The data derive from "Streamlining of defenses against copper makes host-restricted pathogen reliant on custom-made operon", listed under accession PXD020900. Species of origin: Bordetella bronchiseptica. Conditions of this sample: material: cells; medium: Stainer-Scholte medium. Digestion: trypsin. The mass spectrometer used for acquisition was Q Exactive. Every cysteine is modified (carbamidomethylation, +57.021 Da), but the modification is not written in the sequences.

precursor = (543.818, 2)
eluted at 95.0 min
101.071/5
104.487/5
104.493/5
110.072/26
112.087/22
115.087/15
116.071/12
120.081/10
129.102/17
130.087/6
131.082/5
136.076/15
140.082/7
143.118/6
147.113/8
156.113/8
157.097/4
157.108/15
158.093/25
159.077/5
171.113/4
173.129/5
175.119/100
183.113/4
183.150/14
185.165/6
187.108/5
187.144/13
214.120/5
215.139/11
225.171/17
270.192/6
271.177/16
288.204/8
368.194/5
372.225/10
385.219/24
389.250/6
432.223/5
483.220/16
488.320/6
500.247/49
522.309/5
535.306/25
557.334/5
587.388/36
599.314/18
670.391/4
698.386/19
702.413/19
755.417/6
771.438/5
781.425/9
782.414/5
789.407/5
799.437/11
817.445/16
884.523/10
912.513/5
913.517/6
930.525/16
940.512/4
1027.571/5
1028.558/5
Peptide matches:
1. RIDDVVTLR	secure
PTMs: none | Molecular formula: C46H83N15O15 | Theoretical neutral mass: 1085.6193 Da | Explained intensity: 67% | Bond coverage: 8 of 8 | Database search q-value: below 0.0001 | Protein match: Aminopeptidase N (pepN, A0ABR4REB6) | Location: 356-364 | Organism: Bordetella bronchiseptica | Neutral mass: 1085.621 Da
Peaks accounted for: y1 at 175.119, b4 at 500.247, y5 at 587.388, y1-NH3 at 158.093, precursor-NH3^2+ at 535.306, b3 at 385.219, immonium R-NH3 at 112.087, y6 at 702.413, b6 at 698.386, b5 at 599.314, y2-NH3 at 271.177, b4-NH3 at 483.220, y7 at 817.445, y8 at 930.525, y1-H2O at 157.108, internal TL-CO at 187.144, internal TL at 215.139, b7 at 799.437, y3-NH3 at 372.225, a8 at 884.523, b7-H2O at 781.425, y2 at 288.204, y4 at 488.320, b2 at 270.192, y3 at 389.250, b7-NH3 at 782.414, a7 at 771.438, b8 at 912.513, b3-NH3 at 368.194, a6 at 670.391